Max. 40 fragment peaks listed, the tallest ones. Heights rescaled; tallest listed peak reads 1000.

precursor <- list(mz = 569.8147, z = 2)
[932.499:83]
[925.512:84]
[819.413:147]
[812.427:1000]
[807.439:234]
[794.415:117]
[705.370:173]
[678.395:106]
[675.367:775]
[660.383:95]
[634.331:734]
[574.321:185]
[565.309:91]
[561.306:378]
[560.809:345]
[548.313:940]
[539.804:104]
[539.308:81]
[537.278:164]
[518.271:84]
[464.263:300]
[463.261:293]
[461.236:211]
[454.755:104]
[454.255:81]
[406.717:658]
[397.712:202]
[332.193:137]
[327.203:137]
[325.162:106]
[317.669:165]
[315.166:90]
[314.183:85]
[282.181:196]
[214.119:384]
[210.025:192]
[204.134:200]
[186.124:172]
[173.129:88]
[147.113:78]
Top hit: [Carbamyl]-GLIHTIEQGK
Confidence in the match: 90%
Close rivals: n/a
Modifications: carbamylation on the N-terminus; Elemental formula: C49H83N15O16; Precursor mass error: +0.5 ppm; Bonds covered: 8 of 9; Neutral mass: 1137.615 Da; Residues whose order the peaks leave open: G1-L2
Matched peaks: 812.427 y7; 675.367 y6; 406.717 y7++; 214.119 b2; 561.306 precursor-NH3++; 560.809 precursor-H2O++; 464.263 b4; 463.261 y8++; 807.439 b7; 461.236 y4; 397.712 y7-H2O++; 204.134 y2; 574.321 y5; 186.124 a2; 332.193 y3; 327.203 b3; 794.415 y7-H2O; 678.395 b6; 660.383 b6-H2O; 565.309 b5; 315.166 y3-NH3; 314.183 y3-H2O; 925.512 y8; 454.255 y8-H2O++; 147.113 y1

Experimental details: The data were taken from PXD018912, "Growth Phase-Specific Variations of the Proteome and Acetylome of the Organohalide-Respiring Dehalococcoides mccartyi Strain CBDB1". The sample was obtained from Dehalococcoides mccartyi CBDB1. The study examines how the proteome and the lysine acetylome of the organohalide-respiring bacterium Dehalococcoides mccartyi strain CBDB1 change across growth phases when it grows on 1,2,3-trichlorobenzene. Triplicate cultures were harvested in exponential and stationary phase. A second experiment also covered the inoculum and a control culture without electron acceptor, alongside transcript quantification of reductive dehalogenase genes. The sample: strain: CBDB1; material: cells; medium: carbonate-buffered synthetic medium with acetate, hydrogen and 1,2,3-trichlorobenzene. Protein digestion was performed with trypsin.